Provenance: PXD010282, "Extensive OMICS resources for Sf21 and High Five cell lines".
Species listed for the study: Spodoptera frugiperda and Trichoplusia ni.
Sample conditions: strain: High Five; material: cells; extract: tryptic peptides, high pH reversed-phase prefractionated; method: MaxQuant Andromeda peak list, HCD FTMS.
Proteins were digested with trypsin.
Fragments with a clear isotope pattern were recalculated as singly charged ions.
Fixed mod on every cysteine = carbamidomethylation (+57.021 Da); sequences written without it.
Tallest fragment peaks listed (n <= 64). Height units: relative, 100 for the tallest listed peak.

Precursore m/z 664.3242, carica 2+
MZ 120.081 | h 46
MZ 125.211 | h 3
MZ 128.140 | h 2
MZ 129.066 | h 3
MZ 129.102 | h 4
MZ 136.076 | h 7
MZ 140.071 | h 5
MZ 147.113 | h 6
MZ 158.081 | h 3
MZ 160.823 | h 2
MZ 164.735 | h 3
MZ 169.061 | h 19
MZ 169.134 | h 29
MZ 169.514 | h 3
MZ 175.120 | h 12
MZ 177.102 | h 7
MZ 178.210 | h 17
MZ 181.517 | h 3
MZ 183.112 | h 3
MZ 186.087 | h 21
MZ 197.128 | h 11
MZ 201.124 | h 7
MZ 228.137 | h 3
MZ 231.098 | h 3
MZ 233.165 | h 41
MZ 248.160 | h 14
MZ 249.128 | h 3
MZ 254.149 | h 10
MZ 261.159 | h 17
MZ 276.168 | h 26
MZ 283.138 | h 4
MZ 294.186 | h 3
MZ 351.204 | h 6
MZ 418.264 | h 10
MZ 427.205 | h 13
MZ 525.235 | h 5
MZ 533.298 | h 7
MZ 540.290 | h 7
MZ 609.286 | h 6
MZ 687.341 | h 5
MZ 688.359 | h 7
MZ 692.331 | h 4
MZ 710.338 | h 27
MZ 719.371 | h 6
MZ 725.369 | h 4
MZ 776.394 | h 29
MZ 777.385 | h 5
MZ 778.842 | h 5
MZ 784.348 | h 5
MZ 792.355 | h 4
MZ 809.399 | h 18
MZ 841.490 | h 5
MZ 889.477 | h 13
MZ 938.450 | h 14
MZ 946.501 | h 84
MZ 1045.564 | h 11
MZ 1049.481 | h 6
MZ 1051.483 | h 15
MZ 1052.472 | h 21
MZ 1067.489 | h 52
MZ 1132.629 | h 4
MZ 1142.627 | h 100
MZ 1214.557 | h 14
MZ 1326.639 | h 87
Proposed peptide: LFEEVTEEGFK
Posterior probability: 0.99
Modifications: none; Chemical formula: C61H90N12O21; Error: -0.4 ppm; Explained intensity: 29%; Taxon: Trichoplusia ni; Neutral mass: 1326.634 Da; Stretches of unproven order: none
Peak assignments:
* 120.081 = imm F
* 129.102 = y1-H2O
* 147.113 = y1
* 233.165 = a2
* 261.159 = b2
* 294.186 = y2
* 351.204 = y3
* 525.235 = y9-H2O++
* 609.286 = y5
* 692.331 = y6-H2O
* 710.338 = y6
* 719.371 = b6
* 809.399 = y7
* 938.450 = y8
* 1049.481 = y9-H2O
* 1067.489 = y9
* 1214.557 = y10